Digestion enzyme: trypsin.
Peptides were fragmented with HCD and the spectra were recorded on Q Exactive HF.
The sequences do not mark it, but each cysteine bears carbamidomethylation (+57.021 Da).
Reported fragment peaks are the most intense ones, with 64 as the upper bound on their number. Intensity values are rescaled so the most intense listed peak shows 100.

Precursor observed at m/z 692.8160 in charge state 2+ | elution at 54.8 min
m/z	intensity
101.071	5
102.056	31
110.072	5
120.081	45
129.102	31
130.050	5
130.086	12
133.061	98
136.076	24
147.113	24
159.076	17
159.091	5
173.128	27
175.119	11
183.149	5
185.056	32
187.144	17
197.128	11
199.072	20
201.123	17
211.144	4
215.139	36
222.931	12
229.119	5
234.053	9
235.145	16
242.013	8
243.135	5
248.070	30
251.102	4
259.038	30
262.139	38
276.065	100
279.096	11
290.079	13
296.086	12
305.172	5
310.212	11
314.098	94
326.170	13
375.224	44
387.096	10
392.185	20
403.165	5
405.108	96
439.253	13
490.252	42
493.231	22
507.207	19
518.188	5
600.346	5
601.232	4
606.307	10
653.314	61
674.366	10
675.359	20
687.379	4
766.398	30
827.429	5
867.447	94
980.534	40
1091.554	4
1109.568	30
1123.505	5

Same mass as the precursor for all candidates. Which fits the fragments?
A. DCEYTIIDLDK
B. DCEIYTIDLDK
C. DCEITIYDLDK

Answer: C
Matching the b and y ions to the spectrum gives 9 for A, 11 for B and 13 for C.

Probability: 99%
Peak labels:
102.056 Imm-E
129.102 y1-H2O
130.086 y1-NH3
136.076 Imm-Y
147.113 y1
187.144 internal IT-CO
197.128 internal IT-H2O
201.123 internal DL-CO
215.139 internal IT
229.119 internal DL
243.135 internal EI
248.070 a2
251.102 internal YD-CO
262.139 y2
276.065 b2
279.096 internal YD
290.079 internal CE
375.224 y3
387.096 b3-H2O
392.185 internal IYD
403.165 internal CEI
405.108 b3
490.252 y4
493.231 internal TIYD
507.207 internal YDLD
518.188 b4
601.232 b5-H2O
653.314 y5
766.398 y6
867.447 y7
980.534 y8
1091.554 y9-H2O
1109.568 y9
1123.505 b9